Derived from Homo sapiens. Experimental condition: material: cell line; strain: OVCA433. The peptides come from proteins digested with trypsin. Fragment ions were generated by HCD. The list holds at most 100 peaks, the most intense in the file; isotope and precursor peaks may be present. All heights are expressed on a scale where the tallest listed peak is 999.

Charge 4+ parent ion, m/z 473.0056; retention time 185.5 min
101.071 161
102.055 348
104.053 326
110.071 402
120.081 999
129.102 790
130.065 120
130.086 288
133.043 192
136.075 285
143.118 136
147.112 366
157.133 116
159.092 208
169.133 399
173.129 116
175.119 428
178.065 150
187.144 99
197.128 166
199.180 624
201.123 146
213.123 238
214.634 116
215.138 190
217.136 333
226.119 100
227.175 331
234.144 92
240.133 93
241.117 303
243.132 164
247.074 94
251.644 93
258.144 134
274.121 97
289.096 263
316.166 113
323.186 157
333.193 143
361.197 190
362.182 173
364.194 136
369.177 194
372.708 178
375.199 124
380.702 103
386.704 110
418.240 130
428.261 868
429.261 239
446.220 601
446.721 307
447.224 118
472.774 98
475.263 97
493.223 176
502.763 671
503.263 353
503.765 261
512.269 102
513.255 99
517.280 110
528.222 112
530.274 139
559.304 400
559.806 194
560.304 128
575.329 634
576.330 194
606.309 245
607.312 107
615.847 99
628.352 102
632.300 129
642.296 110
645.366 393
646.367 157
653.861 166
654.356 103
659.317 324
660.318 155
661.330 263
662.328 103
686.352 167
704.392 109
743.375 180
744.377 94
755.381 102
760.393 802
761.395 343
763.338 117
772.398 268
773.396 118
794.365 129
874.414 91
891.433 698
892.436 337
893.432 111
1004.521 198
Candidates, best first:
  C(+57.02)QKLELLLMDNLRDK - 99%
Modified residues: carbamidomethylation on C1
Monoisotopic mass: 1887.9910 Da
Error: +1.2 ppm
Taxon: Homo sapiens
Observed mass: 1887.993 Da
Stretches of unproven order: C1-Q2, K3-L4, N11-L12, R13-D14
Fragment annotation:
mz,ion
101.07,immonium Q
102.06,immonium E
104.05,immonium M
129.10,y1-H2O
130.09,y1-NH3
133.04,a1
147.11,y1
289.10,b2
323.19,y5 2+
380.70,y6 2+
386.70,b6 2+
418.24,y3
446.22,y7 2+
446.72,y7 2+ iso1
447.22,y7 2+ iso2
502.76,y8 2+
503.26,y8 2+ iso1
503.77,y8 2+ iso2
512.27,b4-H2O
530.27,b4
559.30,y9 2+
559.81,y9 2+ iso1
560.30,y9 2+ iso2
615.85,y10 2+
642.30,b5-NH3
645.37,y5
646.37,y5 iso1
659.32,b5
660.32,b5 iso1
755.38,b6-NH3
760.39,y6
761.40,y6 iso1
772.40,b6
773.40,b6 iso1
874.41,y7-NH3
891.43,y7
892.44,y7 iso1
893.43,y7 iso2
1004.52,y8